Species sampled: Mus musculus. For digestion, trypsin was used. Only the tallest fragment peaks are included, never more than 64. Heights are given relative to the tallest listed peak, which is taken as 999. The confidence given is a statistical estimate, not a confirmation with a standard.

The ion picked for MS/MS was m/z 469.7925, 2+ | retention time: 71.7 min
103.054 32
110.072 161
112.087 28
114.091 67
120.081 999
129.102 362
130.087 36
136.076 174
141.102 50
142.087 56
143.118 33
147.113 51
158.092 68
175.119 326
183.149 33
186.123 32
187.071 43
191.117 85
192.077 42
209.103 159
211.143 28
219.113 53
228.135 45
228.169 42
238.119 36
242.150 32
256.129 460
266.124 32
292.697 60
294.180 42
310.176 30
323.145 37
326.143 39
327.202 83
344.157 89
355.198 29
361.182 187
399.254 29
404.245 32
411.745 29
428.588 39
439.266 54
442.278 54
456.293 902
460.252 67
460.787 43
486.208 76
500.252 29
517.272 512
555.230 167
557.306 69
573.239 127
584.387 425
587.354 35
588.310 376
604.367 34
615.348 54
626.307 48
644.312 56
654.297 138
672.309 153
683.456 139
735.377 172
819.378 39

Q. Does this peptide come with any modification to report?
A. Yes. Mods: formylation on the N-terminus.

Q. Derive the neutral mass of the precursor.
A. In daltons, 937.570, from (m/z − 1.00728) × 2.

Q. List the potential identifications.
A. [Formyl]-LNVKPLAR
Conf.: fairly confident

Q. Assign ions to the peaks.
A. 175.119 (y1), 456.293 (y4), 584.387 (y5), 292.697 (y5^2), 683.456 (y6), 399.254 (y7^2), 142.087 (b1), 256.129 (b2), 355.198 (b3), 242.150 (b4^2), 158.092 (y1-17), 439.266 (y4-17), 238.119 (b2-18), 114.091 (a1), 228.135 (a2), 327.202 (a3), 460.787 (precursor-18^2), 112.087 (R-17 immonium)

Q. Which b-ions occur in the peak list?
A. b1, b2, b3 and b4.

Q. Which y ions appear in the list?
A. y1, y4, y5, y6 and y7.